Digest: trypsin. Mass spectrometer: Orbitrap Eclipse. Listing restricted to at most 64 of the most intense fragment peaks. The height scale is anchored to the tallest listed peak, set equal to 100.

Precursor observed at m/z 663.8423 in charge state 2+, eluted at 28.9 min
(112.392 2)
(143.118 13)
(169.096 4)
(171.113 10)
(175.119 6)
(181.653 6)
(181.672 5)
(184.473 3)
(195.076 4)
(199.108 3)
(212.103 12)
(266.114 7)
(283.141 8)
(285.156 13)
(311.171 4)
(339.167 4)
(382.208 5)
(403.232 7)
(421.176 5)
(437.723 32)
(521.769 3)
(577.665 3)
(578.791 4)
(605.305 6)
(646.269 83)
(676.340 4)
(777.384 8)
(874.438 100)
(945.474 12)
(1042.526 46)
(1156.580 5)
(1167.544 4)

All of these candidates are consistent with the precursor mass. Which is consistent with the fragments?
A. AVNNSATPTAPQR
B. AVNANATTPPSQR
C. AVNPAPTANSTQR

AVNPAPTANSTQR (C).

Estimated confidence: 99%
Peaks accounted for: 175.12 (y1), 605.31 (y5), 676.34 (y6), 777.38 (y7), 874.44 (y8), 437.72 (y8 2+), 945.47 (y9), 1042.53 (y10), 521.77 (y10 2+), 1156.58 (y11), 578.79 (y11 2+), 171.11 (b2), 285.16 (b3), 382.21 (b4), 143.12 (a2), 169.10 (internal PA), 199.11 (internal PT), 212.10 (internal NP), 283.14 (internal NPA), 311.17 (internal VNP)